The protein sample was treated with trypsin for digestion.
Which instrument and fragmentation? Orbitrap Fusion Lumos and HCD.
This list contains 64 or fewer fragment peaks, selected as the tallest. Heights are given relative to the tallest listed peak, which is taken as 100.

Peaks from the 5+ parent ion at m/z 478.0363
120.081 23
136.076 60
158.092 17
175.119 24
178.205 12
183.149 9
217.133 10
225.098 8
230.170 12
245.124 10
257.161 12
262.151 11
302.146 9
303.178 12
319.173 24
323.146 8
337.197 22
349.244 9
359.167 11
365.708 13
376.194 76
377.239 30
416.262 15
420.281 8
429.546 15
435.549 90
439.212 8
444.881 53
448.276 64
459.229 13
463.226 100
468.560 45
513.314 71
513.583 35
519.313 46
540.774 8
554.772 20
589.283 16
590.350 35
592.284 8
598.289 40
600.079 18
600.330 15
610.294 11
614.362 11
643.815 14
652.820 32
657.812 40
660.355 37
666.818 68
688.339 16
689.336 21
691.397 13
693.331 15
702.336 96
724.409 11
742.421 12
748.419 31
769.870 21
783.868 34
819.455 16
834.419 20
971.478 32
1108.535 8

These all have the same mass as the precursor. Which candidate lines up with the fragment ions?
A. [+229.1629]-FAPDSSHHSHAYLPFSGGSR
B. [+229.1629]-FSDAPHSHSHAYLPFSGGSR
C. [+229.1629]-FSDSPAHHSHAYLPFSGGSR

A, that is, [+229.1629]-FAPDSSHHSHAYLPFSGGSR. A count of matched b and y ions gives 19 for A, 16 for B and 17 for C.

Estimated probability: 99%
Fragment ions: {"y5": 463.23, "b11^2": 702.34, "y4": 376.19, "b10^2": 666.82, "b2": 448.28, "imm Y": 136.08, "b10^3": 444.88, "b11^3": 468.56, "b9^2": 598.29, "b10-H2O^2": 657.81, "b4": 660.36, "b12^2": 783.87, "b7": 971.48, "b1": 377.24, "y1": 175.12, "y3": 319.17, "imm F": 120.08, "y7-H2O": 689.34, "b6": 834.42, "b8^2": 554.77, "y1-NH3": 158.09, "b9-H2O^2": 589.28, "b11-H2O^2": 693.33, "intact tag": 230.17, "y2": 262.15, "y4-NH3": 359.17, "y6": 610.29, "y2-NH3": 245.12, "a1": 349.24, "y3-NH3": 302.15, "y6-H2O": 592.28, "a2": 420.28, "b8": 1108.54, "SH internal": 225.10}
Another precursor seems to contribute: [+229.1629]-FAAATGATPIAGR/3 at m/z 478.28, with y3 303.18, y4 416.26, y5 513.31, b3 519.31, b4 590.35, y6 614.36, b5 691.40, y8 742.42, b6 748.42, b7 819.46